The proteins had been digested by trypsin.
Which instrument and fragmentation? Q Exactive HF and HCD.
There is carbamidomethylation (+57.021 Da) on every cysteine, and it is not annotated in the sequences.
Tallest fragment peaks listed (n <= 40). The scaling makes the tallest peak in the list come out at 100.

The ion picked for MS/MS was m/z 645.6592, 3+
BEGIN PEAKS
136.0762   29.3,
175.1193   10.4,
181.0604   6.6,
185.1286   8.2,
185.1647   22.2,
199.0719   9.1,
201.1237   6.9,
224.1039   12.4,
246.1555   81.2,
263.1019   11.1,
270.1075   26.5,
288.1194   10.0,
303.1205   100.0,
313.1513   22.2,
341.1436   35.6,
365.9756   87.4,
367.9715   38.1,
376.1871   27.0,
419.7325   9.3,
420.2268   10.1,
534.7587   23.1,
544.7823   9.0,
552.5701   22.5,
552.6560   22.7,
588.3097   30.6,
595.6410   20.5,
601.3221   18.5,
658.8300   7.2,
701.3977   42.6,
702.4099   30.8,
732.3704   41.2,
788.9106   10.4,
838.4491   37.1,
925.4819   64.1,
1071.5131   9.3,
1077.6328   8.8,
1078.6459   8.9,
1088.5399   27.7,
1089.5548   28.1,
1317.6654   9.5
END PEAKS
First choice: ESAAIFDLYSHLLNDAR
Assignment confidence: 99%
Modifications: none; Monoisotopic mass: 1933.9534 Da; Error: +1.2 ppm; Explained intensity: 54%; Bonds covered: 12 of 16; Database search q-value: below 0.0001; Precursor neutral mass: 1933.956 Da; Stretches of unproven order: E1-A3, L13-D15
Fragment matches:
136.0762,immonium Y
175.1193,y1
185.1286,internal AI
199.0719,b2-H2O
246.1555,y2
263.1019,internal FD
270.1075,b3-H2O
288.1194,b3
341.1436,b4-H2O
376.1871,internal IFD
419.7325,y7 2+
544.7823,y9 2+
588.3097,y5
601.3221,y10 2+
658.8300,y11 2+
701.3977,y6
732.3704,y12 2+
788.9106,y13 2+
838.4491,y7
925.4819,y8
1071.5131,y9-NH3
1088.5399,y9